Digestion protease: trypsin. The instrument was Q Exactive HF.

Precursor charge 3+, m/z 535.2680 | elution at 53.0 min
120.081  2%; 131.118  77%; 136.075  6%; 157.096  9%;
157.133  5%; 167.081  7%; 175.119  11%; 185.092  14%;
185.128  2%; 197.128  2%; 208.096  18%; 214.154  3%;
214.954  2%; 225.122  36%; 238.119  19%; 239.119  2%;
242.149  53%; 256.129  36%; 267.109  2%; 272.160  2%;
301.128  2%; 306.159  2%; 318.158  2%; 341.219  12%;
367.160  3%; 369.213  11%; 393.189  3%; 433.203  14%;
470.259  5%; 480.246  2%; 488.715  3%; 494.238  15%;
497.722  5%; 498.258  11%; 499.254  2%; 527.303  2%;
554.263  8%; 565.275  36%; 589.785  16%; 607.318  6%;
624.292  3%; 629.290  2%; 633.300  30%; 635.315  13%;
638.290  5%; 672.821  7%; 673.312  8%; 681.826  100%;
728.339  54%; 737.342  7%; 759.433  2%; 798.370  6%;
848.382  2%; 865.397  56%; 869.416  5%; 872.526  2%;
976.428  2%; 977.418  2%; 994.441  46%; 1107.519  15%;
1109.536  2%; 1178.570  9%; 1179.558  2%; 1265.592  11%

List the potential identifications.
1) LQPSALEHYATSMR (prob. 0.99)

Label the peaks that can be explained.
175.119 (y1) | 306.159 (y2) | 393.189 (y3) | 494.238 (y4) | 565.275 (y5) | 728.339 (y6) | 865.397 (y7) | 433.203 (y7²⁺) | 994.441 (y8) | 497.722 (y8²⁺) | 1107.519 (y9) | 554.263 (y9²⁺) | 1178.570 (y10) | 589.785 (y10²⁺) | 1265.592 (y11) | 633.300 (y11²⁺) | 681.826 (y12²⁺) | 242.149 (b2) | 976.428 (y8-H2O) | 977.418 (y8-NH3) | 488.715 (y8-H2O²⁺) | 624.292 (y11-H2O²⁺) | 672.821 (y12-H2O²⁺) | 673.312 (y12-NH3²⁺) | 737.342 (y13-NH3²⁺) | 225.122 (b2-NH3) | 480.246 (b5-NH3) | 214.154 (a2) | 157.096 (int PS-CO) | 157.133 (int AL-CO) | 167.081 (int PS-H2O) | 185.092 (int PS) | 185.128 (int AL) | 238.119 (int PSA-H2O) | 256.129 (int PSA) | 267.109 (int EH) | 272.160 (int SAL) | 301.128 (int HY) | 369.213 (int PSAL) | 498.258 (int PSALE) | 635.315 (int PSALEH) | 136.075 (immonium Y)

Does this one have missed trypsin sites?
Count: 0.

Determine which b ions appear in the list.
b2.